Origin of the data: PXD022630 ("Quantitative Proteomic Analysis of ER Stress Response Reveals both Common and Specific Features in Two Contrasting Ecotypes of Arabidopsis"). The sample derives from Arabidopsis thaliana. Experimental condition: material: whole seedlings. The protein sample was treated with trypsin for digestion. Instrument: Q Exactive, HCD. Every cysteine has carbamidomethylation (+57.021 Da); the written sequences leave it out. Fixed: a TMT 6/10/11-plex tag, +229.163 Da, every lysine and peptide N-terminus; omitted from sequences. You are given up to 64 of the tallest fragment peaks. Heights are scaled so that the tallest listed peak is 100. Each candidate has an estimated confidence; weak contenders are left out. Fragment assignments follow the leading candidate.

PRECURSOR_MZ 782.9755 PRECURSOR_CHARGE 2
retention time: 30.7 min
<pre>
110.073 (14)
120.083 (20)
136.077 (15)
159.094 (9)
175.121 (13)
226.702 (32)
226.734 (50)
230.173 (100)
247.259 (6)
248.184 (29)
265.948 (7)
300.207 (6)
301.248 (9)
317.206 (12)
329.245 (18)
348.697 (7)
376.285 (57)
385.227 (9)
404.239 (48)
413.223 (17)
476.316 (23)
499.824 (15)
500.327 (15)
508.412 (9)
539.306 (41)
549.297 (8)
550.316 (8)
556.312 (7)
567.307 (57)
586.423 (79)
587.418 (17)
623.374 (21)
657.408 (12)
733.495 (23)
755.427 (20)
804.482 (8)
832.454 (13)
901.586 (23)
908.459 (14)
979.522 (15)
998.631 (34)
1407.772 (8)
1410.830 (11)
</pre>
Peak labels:
y1+: 376.285
y3+: 586.423
y4+: 733.495
y6+: 901.586
y7+: 998.631
y7++: 499.824
b1+: 317.206
b2+: 404.239
b3+: 567.307
b6+: 832.454
b7+: 979.522
b3-H2O+: 549.297
a3+: 539.306
PPAF internal: 413.223
PPAFPL internal: 623.374
immonium F: 120.083
immonium Y: 136.077
tag ion: 230.173
y7++ 13C: 500.327
y3+ 13C: 587.418
Call: SSYPPAFPLK
Confidence in the match: high, 99%
Modifications: only the fixed ones | Molecular formula: C70[13C]8H119N13[15N]2O18 | Calculated mass: 1563.9067 Da | Intensity explained: 66% | Bonds covered: 7 of 9 | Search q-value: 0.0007 | Precursor neutral mass: 1563.936 Da | Order not shown by the fragments: P5-A6, P8-L9